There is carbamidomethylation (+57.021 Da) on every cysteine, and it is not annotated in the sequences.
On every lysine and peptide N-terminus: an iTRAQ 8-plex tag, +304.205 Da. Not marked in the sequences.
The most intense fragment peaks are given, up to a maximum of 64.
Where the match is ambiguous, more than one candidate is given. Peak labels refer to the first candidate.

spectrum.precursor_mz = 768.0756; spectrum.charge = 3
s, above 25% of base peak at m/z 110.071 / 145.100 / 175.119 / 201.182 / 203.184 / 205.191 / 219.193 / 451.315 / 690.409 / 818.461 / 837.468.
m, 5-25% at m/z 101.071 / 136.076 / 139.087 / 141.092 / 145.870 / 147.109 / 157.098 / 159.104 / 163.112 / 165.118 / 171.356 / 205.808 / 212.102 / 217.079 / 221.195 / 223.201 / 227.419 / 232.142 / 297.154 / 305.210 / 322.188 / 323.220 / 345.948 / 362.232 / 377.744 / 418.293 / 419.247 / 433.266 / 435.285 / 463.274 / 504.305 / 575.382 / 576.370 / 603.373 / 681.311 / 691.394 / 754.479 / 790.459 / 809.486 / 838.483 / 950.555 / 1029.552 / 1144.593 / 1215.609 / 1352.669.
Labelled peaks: 110.071 H immonium, 175.119 y1, 305.210 whole tag, 322.188 y2, 362.232 b1, 377.744 y3^2+, 435.285 a2, 463.274 b2, 576.370 b3, 690.409 b4, 754.479 y3, 809.486 a5, 837.468 b5, 950.555 b6, 1029.552 y5, 1144.593 y6, 1215.609 y7, 1352.669 y8
Leading candidate: GTINFLHADCDKFR
Posterior probability: 99%
Precursor mass error: -4.3 ppm; Backbone bonds with an ion: 12 of 13; Observed mass: 2301.205 Da; Order not fixed by the main ion series: C10-D11

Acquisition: Taxonomy: Capra hircus. Sample details: strain: Anhui white goat; material: ovary; itraq mix: prepubertal and pubertal ovaries. The protease here was trypsin. Spectra were acquired on Q Exactive HF.